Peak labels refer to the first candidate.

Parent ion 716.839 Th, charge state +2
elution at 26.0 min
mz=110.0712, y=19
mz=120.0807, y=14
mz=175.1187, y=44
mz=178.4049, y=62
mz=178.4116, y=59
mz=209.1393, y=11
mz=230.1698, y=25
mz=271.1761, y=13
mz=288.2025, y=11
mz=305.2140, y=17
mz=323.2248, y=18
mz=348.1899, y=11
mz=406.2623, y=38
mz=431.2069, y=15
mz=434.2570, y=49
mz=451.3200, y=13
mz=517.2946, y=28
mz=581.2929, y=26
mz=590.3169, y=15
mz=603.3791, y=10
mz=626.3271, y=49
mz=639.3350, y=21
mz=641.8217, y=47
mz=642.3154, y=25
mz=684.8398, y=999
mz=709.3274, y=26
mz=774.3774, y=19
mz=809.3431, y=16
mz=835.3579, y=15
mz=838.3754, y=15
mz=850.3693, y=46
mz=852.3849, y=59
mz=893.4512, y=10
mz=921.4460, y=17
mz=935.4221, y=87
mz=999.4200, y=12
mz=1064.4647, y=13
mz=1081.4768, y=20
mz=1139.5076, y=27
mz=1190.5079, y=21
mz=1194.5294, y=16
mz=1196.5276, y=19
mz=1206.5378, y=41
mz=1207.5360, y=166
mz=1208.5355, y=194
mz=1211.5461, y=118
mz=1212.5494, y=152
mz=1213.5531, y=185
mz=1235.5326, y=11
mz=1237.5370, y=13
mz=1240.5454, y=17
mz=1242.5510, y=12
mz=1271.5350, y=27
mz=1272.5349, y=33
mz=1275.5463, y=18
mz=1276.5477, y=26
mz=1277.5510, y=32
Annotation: 120.08 imm(F) | 175.12 y1+ | 271.18 y2-NH3+ | 288.20 y2+ | 305.21 intact tag | 406.26 a1+ | 431.21 y3-NH3+ | 434.26 b1+ | 517.29 b2-CH4SO+ | 581.29 b2+ | 684.84 precursor-CH4SO++ | 774.38 b4-CH4SO+ | 835.36 y6-NH3+ | 838.38 b4+ | 852.38 y6+ | 921.45 b5-CH4SO+ | 935.42 y7-CH4SO+ | 999.42 y7+ | 1081.48 b6-CH4SO+ | 1240.55 b7-H2O+
Interpretation: [TMTpro]-EM[Oxidation]PC[Carbamidomethyl]FC[Carbamidomethyl]LR, probability 0.90
Mods: a TMTpro tag on the N-terminus, oxidation on M2, carbamidomethylation on C4 and carbamidomethylation on C6
Formula: C54[13C]7H98N14[15N]2O17S3
Theoretical neutral mass: 1431.6634 Da
Share of listed intensity explained: 49%
Backbone bonds with an ion: 5 of 7
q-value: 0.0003
Protein match: NudC domain-containing protein 1 (NUDCD1, Q96RS6)
Location: 451-458
Protein's organism: Homo sapiens
Residues whose order the peaks leave open: P3-C4, F5-C6

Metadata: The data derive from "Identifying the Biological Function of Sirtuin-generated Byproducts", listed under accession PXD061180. Organism: Homo sapiens. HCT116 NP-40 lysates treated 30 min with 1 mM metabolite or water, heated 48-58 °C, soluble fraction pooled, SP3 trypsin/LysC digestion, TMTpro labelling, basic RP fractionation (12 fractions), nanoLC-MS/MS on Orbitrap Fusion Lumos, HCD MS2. Sample conditions: strain: HCT116; material: cell lysate; extract: soluble fraction after 48-58 °C heat gradient; multiplexed treatments: water control, O-acetyl-ADP-ribose, ADP-ribose, nicotinamide, NAD, AMP (1 mM each). Cleaved with trypsin. Instrument and fragmentation method: Orbitrap Fusion Lumos, HCD.